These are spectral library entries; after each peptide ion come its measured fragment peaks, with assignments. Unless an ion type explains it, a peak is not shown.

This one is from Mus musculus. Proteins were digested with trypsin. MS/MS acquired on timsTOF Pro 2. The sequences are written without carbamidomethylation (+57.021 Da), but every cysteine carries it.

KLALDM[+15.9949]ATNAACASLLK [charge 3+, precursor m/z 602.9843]
260.195 413 y2
319.104 139 int(CAS)
380.201 175 b7(2+)
447.188 284 int(ALDM[+15.9949])
523.271 120 b10(2+)
531.349 719 y5
541.334 404 b5
691.381 856 y6
759.404 546 b7
762.415 999 y7
796.458 188 b8-CH4SO
842.445 187 b8-H2O
930.472 181 y9-NH3
947.507 222 y9
974.497 227 b9
Posterior probability: 99%

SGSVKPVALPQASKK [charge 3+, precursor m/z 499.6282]
232.091 197 b3
268.161 148 int(PVA)
275.206 398 y2
287.169 165 int(ASK)
297.153 436 int(PQA)
313.148 206 b4-H2O
329.693 216 y6(2+)
331.159 161 b4
362.237 438 y3
396.258 344 int(KPVA)
415.267 145 y4-H2O
433.271 369 y4
544.310 671 y5-NH3
561.335 155 y5
640.374 151 y6-H2O
655.380 327 b7
658.384 999 y6
709.387 166 b8-NH3
726.411 905 b8
1038.624 165 y10
Posterior probability: 99%